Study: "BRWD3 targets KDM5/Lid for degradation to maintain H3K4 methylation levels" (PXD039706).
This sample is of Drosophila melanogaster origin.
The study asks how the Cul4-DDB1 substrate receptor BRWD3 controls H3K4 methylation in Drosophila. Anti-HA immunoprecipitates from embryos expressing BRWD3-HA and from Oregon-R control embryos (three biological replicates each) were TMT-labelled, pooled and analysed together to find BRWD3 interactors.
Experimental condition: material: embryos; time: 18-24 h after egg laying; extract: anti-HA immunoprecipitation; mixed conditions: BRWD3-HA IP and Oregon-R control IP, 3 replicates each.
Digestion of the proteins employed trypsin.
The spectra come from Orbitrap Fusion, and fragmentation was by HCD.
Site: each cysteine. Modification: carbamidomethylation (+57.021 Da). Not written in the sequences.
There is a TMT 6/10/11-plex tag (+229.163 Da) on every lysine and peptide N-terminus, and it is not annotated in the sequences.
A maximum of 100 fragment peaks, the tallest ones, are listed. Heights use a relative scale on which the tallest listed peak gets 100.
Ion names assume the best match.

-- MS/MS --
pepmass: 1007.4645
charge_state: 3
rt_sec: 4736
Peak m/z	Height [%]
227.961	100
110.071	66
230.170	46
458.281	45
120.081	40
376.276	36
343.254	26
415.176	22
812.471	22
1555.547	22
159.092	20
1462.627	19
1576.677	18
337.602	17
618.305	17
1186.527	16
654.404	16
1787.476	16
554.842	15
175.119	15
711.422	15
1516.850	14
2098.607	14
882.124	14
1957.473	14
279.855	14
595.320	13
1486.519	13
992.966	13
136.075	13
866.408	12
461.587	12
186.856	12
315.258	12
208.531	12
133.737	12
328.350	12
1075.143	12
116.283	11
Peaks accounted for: 175.119 y1, 618.305 y5, 1186.527 y9, 1462.627 y11, 1576.677 y12, 343.254 b1, 458.281 b2, 654.404 b4, 711.422 b5, 812.471 b6, 415.176 y3-NH3, 315.258 a1, 110.071 imm(H), 120.081 imm(F), 136.075 imm(Y), 230.170 whole tag
Call: IDPVGTCFTSHNFEEFYEVSPCR (highly likely)
Modifications: only the fixed ones; Calculated monoisotopic mass: 3019.3683 Da; Mass error: +1.1 ppm; Cleavages seen: 10 of 22; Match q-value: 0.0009; Neutral mass: 3019.372 Da; Order not shown by the fragments: P3-V4, C7-H11, F13-E14, E15-E18, V19-C22